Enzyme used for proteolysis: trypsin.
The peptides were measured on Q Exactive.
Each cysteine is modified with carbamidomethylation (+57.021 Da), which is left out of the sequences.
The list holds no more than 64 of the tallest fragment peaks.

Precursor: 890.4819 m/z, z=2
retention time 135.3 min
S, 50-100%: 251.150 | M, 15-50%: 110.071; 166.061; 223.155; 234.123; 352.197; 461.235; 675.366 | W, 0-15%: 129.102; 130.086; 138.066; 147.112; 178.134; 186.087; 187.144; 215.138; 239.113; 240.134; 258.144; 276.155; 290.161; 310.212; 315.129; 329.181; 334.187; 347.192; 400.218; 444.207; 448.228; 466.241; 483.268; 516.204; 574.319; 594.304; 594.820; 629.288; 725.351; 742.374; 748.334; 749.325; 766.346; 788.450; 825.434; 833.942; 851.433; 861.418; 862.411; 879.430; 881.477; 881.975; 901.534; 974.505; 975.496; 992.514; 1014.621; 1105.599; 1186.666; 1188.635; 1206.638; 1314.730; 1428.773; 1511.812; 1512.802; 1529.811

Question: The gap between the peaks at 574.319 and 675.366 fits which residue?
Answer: The gap amounts to 101.047; the matching residue is threonine (T) at residue mass 101.048.

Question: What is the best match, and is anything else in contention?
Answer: LHTNQGDIIITLNAEK
Confidence: 0.99

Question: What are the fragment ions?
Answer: y1 +K 147.11 | y2 +E 276.16 | y3 +A 347.19 | y4 +N 461.24 | y5 +L 574.32 | y6 +T 675.37 | y7 +I 788.45 | y8 +I 901.53 | y9 +I 1014.62 | y11 +GD 1186.67 | y12 +Q 1314.73 | y13 +N 1428.77 | y14 +T 1529.81 | y15^2+ +H 833.94 | b2 +LH 251.15 | b3 +T 352.20 | b4 +N 466.24 | b5 +Q 594.30 | b7 +GD 766.35 | b8 +I 879.43 | b9 +I 992.51 | b10 +I 1105.60 | b11 +T 1206.64 | y1-H2O 129.10 | y1-NH3 130.09 | y2-H2O 258.14 | y3-H2O 329.18 | y4-NH3 444.21 | y14-H2O 1511.81 | y15-NH3^2+ 825.43 | b3-H2O 334.19 | b4-H2O 448.23 | b7-H2O 748.33 | b7-NH3 749.33 | b8-H2O 861.42 | b8-NH3 862.41 | b9-H2O 974.51 | b9-NH3 975.50 | b11-H2O 1188.64 | b11-H2O^2+ 594.82 | a2 223.16 | a8 851.43 | prec-H2O^2+ 881.48 | prec-NH3^2+ 881.98 | int(QG) 186.09 | int(IT-CO) 187.14 | int(IT) 215.14 | int(HT) 239.11 | int(NAE) 315.13 | int(TLNA) 400.22 | imm H 110.07

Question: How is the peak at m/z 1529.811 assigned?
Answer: Ion: y14. m/z: 1529.811. Corresponds to the last 14 residues (TNQGDIIITLNAEK), charge 1+.